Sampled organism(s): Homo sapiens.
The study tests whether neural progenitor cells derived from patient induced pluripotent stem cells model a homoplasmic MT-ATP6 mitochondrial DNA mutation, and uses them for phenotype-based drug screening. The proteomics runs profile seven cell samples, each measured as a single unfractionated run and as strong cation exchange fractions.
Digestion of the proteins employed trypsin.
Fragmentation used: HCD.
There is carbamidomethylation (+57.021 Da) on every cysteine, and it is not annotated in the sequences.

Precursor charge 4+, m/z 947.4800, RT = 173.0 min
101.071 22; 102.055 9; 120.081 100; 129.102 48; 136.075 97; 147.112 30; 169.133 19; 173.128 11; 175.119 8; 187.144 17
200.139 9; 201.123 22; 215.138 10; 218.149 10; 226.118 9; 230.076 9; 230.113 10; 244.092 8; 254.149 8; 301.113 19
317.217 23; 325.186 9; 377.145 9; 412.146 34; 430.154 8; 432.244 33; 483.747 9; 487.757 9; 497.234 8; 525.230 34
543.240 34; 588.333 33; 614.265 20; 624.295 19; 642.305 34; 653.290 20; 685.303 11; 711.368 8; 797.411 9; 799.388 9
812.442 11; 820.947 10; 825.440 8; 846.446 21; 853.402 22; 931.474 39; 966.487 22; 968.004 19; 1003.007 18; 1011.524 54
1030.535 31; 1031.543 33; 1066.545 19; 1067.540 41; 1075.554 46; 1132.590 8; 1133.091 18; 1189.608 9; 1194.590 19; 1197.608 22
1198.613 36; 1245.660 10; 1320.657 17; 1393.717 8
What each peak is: 147.112: y(1) +K; 317.217: y(3) +GL; 1194.590: y(11); 825.440: y(15)^2; 968.004: y(18)^2 +GEV; 1011.524: y(19)^2 +S; 1075.554: y(20)^2 +Q; 430.154: b(4); 543.240: b(5) +I; 642.305: b(6) +V; 129.102: y(1)-H2O; 1003.007: y(19)-NH3^2; 1066.545: y(20)-H2O^2; 412.146: b(4)-H2O; 525.230: b(5)-H2O; 624.295: b(6)-H2O; 853.402: b(9)-H2O; 966.487: b(10)-H2O; 102.055: a(1); 173.128: int(VT-CO); 187.144: int(TI-CO); 201.123: int(VT); 215.138: int(TI); 230.076: int(DN); 230.113: int(TQ); 244.092: int(DQ); 301.113: int(GDQ); 377.145: int(FDN); 101.071: immonium Q; 120.081: immonium F; 136.075: immonium Y
Call: EGDQIVGATIYFDNLQSGEVTQLLNTMGHHTVGLK isolated at M+1
ID confidence: 65%
Not ruled out: EGDQIVGATIYFDN(+0.98)LQSGEVTQLLNTMGHHTVGLK (confidence 20%); another sequence or form (confidence 15%)
Protein's organism: Homo sapiens
Observed mass: 3785.891 Da (M+1 peak)